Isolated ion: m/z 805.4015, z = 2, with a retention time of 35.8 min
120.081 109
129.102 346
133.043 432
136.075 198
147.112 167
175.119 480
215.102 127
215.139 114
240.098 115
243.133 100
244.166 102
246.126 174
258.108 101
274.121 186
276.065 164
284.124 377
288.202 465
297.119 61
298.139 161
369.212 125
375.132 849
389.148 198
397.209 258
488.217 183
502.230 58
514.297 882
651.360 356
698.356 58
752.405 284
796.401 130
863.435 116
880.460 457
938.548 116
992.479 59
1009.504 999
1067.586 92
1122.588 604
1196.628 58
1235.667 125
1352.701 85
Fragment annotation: [(175.12, "y1"), (288.20, "y2"), (514.30, "y4"), (651.36, "y5"), (752.41, "y6"), (880.46, "y7"), (1009.50, "y8"), (1122.59, "y9"), (1235.67, "y10"), (698.36, "y11^2"), (215.10, "b2"), (375.13, "b3"), (488.22, "b4"), (863.44, "y7-NH3"), (992.48, "y8-NH3"), (796.40, "parent-H2O^2"), (215.14, "internal IE-CO"), (240.10, "internal EQ-H2O"), (243.13, "internal IE"), (246.13, "internal C(+57.02)L-CO"), (258.11, "internal EQ"), (274.12, "internal C(+57.02)L"), (276.07, "internal DC(+57.02)"), (389.15, "internal DC(+57.02)L"), (502.23, "internal DC(+57.02)LI"), (133.04, "Imm-C(cam)")]
Candidate: VDC(+57.02)LIEQTHPEIR [confident]
Formula: C68H112N20O23S; Calculated monoisotopic mass: 1608.7930 Da; Precursor error: -2.8 ppm; Matched intensity: 78%; Protein: 116 kDa U5 small nuclear ribonucleoprotein component (EFTUD2, Q15029); Position in protein: 146-158; Protein's organism: Homo sapiens

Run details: Source organism: Homo sapiens. The sample: clinical group: rheumatoid arthritis; material: CD14+ monocytes; treatment: tocilizumab; time: 4 months; method: LC-MS/MS Q Exactive. Dissociation method: HCD.